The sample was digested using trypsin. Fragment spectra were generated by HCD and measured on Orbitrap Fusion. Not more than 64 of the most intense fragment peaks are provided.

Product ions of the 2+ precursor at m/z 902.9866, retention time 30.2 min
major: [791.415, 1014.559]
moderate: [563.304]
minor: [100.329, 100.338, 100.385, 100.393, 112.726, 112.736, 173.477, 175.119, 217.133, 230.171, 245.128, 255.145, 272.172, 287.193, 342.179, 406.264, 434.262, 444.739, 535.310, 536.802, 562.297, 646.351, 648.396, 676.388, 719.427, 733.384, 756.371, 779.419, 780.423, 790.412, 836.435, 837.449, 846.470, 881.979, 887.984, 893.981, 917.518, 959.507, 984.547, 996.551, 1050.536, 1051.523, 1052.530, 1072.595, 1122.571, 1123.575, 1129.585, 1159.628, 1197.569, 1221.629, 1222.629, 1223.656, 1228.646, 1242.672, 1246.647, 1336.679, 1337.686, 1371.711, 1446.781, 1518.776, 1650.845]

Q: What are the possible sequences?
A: (+229.16)-GFEIDPALSSLSSPR
ID confidence: 0.99
Other candidates: none close

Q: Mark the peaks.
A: 175.119 is y1, 230.171 is cleaved tag, 255.145 is y2-NH3, 272.172 is y2, 287.193 is b1, 342.179 is y3-NH3, 406.264 is a2, 434.262 is b2, 535.310 is a3, 563.304 is b3, 646.351 is y6, 648.396 is a4, 676.388 is b4, 733.384 is y7, 791.415 is b5, 846.470 is y8, 893.981 is parent-H2O^2, 959.507 is b7, 996.551 is y10-H2O, 1014.559 is y10, 1072.595 is b8, 1129.585 is y11, 1159.628 is b9, 1228.646 is b10-H2O, 1242.672 is y12, 1246.647 is b10, 1371.711 is y13, 1446.781 is b12, 1518.776 is y14

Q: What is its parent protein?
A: Pyrrolo-quinoline quinone repeat domain-containing protein (CHLRE_16g691150v5, A0A2K3CSJ0), residues 234 to 248.